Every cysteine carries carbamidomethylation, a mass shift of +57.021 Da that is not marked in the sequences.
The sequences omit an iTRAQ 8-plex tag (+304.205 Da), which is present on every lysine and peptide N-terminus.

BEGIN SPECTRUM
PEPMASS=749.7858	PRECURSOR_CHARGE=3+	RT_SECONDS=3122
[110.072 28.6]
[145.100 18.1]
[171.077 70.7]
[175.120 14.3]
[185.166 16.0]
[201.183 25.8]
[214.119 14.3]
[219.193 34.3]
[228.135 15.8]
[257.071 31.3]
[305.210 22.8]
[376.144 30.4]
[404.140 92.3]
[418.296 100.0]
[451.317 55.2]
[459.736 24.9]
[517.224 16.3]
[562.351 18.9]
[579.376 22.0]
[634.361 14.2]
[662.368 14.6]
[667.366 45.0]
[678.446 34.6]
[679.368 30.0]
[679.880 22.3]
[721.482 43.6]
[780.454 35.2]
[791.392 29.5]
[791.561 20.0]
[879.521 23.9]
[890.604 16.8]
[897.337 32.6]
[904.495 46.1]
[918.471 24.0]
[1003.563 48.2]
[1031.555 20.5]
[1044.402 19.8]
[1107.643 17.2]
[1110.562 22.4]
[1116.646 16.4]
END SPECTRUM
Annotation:
b1 418.296
y1 451.317
y2-NH3 562.351
y2 579.376
y3 678.446
y5 890.604
b5 918.471
b6 1031.555
Proposed sequence: LPENCIINVVIVQK
Probability correct: 0.99
Modified residues: only the fixed ones
Elemental formula: C87[13C]14H175N25[15N]2O27S
Theoretical neutral mass: 2246.3282 Da
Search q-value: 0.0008
Neutral mass: 2246.336 Da

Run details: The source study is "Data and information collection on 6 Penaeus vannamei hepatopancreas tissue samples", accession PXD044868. The analysed material came from Penaeus vannamei. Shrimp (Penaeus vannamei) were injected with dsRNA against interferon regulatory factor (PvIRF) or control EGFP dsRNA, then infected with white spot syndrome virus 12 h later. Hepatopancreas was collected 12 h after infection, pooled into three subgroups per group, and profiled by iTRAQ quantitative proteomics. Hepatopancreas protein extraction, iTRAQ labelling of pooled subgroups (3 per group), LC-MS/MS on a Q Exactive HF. Sample details: material: hepatopancreas; treatment: white spot syndrome virus infection; time: 12 h post infection. The peptides come from proteins digested with trypsin. The data come from Q Exactive HF.